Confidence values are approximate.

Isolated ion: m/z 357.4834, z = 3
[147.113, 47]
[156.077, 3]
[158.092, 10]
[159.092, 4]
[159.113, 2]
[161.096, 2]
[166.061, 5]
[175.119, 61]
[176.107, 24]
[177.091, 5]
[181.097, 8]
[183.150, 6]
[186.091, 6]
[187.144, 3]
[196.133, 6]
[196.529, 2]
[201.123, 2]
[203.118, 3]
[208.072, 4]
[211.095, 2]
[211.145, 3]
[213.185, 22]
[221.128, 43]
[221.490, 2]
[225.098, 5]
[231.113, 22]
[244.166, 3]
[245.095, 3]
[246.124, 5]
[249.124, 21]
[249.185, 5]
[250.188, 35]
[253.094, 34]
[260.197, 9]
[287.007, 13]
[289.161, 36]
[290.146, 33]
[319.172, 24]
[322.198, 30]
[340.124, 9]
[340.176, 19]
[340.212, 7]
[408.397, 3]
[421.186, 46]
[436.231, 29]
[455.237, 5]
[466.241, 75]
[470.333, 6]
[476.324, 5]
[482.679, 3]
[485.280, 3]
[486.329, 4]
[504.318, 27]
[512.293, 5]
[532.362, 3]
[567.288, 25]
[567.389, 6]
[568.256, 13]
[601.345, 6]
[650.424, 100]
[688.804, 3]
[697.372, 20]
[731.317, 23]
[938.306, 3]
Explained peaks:
- y1 +R, 175.119
- y2 +D, 290.146
- y3 +M, 421.186
- y3^2+, 211.095
- y4 +F, 568.256
- y5 +Y, 731.317
- b3 +SDH, 340.124
- y1-17, 158.092
Sequence: SDHYFMDR
How sure: 99%
Other candidates: none
Chemical formula: C46H63N13O15S | Theoretical neutral mass: 1069.4287 Da | Precursor mass error: -0.3 ppm | Intensity explained: 20% | Protein: Leucine-rich PPR motif-containing protein, mitochondrial (Lrpprc, Q6PB66) | Organism: Mus musculus | Neutral mass: 1069.428 Da | Residues whose order the peaks leave open: S1-H3

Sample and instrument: Sample source (organism): Mus musculus. Sample conditions: material: RNA pull-down eluate from differentiated neuronal cell lysate; extract: desthiobiotinylated RNA affinity purification. Protein digestion was performed with trypsin. MS/MS acquired on Q Exactive HF. Charge deconvolution was applied to those fragments whose charge was readable.